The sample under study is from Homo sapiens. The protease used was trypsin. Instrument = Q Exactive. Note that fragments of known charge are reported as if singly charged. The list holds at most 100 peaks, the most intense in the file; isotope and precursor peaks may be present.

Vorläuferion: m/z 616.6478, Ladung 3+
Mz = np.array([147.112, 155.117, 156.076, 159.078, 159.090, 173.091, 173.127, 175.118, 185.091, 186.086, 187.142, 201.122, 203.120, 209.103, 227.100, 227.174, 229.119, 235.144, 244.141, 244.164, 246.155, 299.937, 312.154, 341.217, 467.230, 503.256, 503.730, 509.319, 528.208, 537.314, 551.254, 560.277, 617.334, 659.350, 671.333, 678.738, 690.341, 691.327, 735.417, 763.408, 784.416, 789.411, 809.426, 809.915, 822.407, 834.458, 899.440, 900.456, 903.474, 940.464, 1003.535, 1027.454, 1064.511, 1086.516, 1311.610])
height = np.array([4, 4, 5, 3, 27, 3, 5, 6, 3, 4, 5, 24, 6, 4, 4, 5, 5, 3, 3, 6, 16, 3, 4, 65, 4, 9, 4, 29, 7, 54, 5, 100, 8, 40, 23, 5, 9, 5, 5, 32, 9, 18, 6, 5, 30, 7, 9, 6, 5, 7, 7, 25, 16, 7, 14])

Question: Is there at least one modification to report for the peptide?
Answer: No reportable modification.

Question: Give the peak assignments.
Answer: 147.112: y1; 244.164: y2; 341.217: y3; 671.333: y6; 784.416: y7; 899.440: y8; 1311.610: y11; 244.141: b2; 537.314: b5; 763.408: b7; 1064.511: b9; 509.319: a5; 735.417: a7; 528.208: PEWD internal; 159.090: immonium W

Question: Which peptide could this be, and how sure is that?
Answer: {"SRPPVPEWDISQDPPK": "99%"}

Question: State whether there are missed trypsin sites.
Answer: No site was missed.

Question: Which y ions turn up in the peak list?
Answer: y1, y2, y3, y6, y7, y8 and y11.